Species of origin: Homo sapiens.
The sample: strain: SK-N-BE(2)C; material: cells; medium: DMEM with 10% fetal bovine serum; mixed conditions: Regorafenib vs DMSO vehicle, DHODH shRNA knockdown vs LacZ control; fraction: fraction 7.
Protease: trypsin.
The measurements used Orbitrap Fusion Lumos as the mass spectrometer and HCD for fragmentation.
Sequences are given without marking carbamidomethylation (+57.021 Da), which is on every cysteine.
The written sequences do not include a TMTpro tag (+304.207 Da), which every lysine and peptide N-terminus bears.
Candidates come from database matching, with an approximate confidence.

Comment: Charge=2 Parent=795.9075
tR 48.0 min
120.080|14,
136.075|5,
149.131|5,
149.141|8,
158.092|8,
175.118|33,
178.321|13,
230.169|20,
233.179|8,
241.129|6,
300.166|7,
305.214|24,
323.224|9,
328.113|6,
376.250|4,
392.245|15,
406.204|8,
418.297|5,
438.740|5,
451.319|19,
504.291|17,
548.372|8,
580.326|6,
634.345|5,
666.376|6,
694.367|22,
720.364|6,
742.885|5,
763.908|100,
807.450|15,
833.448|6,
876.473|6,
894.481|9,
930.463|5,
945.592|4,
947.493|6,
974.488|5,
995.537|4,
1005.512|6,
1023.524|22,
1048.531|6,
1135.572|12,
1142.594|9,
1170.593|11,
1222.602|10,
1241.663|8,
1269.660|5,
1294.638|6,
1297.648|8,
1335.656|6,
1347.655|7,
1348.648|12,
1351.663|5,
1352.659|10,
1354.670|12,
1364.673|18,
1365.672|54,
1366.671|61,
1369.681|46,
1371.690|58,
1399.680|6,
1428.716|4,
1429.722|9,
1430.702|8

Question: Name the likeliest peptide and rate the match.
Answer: {"SSTNLSEFVM(ox)R": "99%"}

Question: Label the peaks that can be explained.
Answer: {"120.080": "imm. F", "158.092": "y1-NH3", "175.118": "y1", "305.214": "tag ion", "392.245": "b1", "504.291": "y4-CH4SO", "580.326": "b3", "666.376": "a4", "694.367": "b4", "720.364": "y6-CH4SO", "763.908": "prec-CH4SO^2", "807.450": "b5", "833.448": "y7-CH4SO", "876.473": "b6-H2O", "894.481": "b6", "947.493": "y8-CH4SO", "1005.512": "b7-H2O", "1023.524": "b7", "1048.531": "y9-CH4SO", "1135.572": "y10-CH4SO", "1142.594": "a8", "1170.593": "b8", "1241.663": "a9", "1269.660": "b9", "1399.680": "b10-NH3"}

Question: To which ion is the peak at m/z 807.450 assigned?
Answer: m/z: 807.450 | Ion: b5 | Description: the first 5 residues (SSTNL), charge 1+

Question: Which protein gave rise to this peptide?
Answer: FAST kinase domain-containing protein 5, mitochondrial (FASTKD5, Q7L8L6), residues 328 to 338.